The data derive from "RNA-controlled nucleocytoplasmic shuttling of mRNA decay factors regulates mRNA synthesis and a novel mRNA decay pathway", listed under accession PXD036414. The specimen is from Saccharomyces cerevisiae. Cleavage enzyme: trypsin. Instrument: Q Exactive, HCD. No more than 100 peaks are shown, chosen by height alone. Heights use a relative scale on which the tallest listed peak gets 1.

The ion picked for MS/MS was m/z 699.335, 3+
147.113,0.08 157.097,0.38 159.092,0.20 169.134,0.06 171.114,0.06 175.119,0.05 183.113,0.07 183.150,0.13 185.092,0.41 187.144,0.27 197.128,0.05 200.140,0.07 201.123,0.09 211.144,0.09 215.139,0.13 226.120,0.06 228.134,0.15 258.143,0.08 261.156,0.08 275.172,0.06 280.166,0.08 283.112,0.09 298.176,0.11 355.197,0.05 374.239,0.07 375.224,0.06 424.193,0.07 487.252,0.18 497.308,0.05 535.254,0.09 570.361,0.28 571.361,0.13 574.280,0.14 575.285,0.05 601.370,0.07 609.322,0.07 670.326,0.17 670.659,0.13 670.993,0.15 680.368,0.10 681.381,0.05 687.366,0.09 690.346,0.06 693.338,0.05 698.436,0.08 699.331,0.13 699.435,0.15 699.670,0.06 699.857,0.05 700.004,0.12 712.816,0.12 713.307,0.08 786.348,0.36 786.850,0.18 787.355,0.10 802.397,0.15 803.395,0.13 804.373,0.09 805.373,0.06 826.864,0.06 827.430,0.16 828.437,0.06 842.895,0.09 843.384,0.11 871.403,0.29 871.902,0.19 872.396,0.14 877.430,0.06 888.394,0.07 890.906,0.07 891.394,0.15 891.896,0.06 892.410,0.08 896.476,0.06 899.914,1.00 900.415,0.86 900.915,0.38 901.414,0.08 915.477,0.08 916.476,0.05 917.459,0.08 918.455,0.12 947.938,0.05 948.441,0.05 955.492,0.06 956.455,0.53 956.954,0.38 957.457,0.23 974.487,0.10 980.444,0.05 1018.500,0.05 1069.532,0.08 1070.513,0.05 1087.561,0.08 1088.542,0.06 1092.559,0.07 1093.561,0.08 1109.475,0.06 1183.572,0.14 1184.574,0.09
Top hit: SPLGGIFSDIEHNH[Carbamidomethyl]C[Carbamidomethyl]VEK (70%); alternatively other (30%)
Neutral mass: 2094.983 Da
Assignments: 147.113 -> y1, 375.224 -> y3, 535.254 -> y4, 843.384 -> y6, 980.444 -> y7, 1109.475 -> y8, 712.816 -> y11^2+, 786.348 -> y12^2+, 842.895 -> y13^2+, 871.403 -> y14^2+, 899.914 -> y15^2+, 956.455 -> y16^2+, 670.326 -> y17^3+, 185.092 -> b2, 298.176 -> b3, 355.197 -> b4, 258.143 -> y2-H2O, 890.906 -> y15-H2O^2+, 891.394 -> y15-NH3^2+, 947.938 -> y16-NH3^2+, 280.166 -> b3-H2O, 157.097 -> a2, 693.338 -> parent-H2O^3+, 699.331 -> parent^3+, 171.114 -> int LG, 183.150 -> int PL-CO, 211.144 -> int PL, 228.134 -> int LGG, 670.659 -> y17^3+ iso1, 670.993 -> y17^3+ iso2, 699.670 -> parent^3+ iso1, 700.004 -> parent^3+ iso2, 786.850 -> y12^2+ iso1, 787.355 -> y12^2+ iso2, 871.902 -> y14^2+ iso1, 872.396 -> y14^2+ iso2, 891.896 -> y15-NH3^2+ iso1, 900.415 -> y15^2+ iso1, 900.915 -> y15^2+ iso2, 901.414 -> y15^2+ iso3, 948.441 -> y16-NH3^2+ iso1, 956.954 -> y16^2+ iso1, 957.457 -> y16^2+ iso2